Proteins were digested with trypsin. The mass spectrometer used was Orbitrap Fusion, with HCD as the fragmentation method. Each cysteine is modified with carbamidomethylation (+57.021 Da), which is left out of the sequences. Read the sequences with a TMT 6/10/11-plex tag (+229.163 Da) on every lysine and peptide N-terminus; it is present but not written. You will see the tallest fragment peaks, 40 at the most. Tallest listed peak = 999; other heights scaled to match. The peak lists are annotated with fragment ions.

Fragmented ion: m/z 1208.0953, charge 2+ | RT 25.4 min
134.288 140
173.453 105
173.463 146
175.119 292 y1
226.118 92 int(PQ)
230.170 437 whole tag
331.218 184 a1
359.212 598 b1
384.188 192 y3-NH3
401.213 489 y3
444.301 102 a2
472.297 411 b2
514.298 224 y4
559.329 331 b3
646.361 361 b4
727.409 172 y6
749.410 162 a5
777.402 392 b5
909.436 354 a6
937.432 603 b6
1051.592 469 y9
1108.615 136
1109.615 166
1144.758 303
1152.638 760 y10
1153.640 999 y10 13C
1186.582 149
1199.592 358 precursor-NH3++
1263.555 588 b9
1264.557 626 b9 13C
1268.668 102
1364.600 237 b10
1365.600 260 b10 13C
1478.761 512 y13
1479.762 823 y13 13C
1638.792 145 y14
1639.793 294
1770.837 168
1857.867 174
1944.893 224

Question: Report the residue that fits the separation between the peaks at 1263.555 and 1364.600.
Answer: The gap comes to 101.045. The residue that fits is threonine (T), residue mass 101.048.

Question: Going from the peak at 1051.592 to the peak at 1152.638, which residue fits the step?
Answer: The step is 101.046; threonine (T) has residue mass 101.048 and matches it.

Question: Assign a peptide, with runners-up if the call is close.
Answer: ELSSMCPNDTPQVNVLPER, high, 99%

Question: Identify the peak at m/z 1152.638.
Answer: At m/z 1152.638: y10, corresponding to the last 10 residues (TPQVNVLPER), charge 1+.

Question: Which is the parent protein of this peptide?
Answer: Actin-like protein 7A (ACTL7A, Q9Y615), residues 377 to 395.

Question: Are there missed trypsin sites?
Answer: No missed cleavages.

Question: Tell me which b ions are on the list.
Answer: b1, b2, b3, b4, b5, b6, b9 and b10.